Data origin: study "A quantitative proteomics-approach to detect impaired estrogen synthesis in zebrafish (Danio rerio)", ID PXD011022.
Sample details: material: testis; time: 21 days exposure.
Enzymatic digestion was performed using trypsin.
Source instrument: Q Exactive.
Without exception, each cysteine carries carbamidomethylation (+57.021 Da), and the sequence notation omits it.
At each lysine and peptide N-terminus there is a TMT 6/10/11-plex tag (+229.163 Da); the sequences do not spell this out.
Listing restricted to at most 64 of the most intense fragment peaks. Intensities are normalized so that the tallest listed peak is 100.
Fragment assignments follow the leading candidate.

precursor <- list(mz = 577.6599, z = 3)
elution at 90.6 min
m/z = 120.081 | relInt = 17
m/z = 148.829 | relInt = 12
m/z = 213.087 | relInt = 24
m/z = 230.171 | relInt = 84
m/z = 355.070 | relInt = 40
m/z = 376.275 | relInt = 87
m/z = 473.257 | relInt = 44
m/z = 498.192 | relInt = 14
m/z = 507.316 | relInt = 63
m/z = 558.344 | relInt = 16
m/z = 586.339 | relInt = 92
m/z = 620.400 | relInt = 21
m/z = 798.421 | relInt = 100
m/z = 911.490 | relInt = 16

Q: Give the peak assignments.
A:
y1: 376.275
y2: 507.316
y3: 620.400
b2: 473.257
b3: 586.339
b5: 798.421
a3: 558.344
PD internal: 213.087
tag ion: 230.171

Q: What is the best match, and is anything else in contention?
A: DQLPDIEALMK
Assignment confidence: very high

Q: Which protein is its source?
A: Glyoxalase domain-containing protein 4 (glod4, Q66I87), residues 209 to 219.

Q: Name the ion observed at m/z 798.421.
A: Peak m/z 798.421 -> b5: the first 5 residues (DQLPD), charge 1+.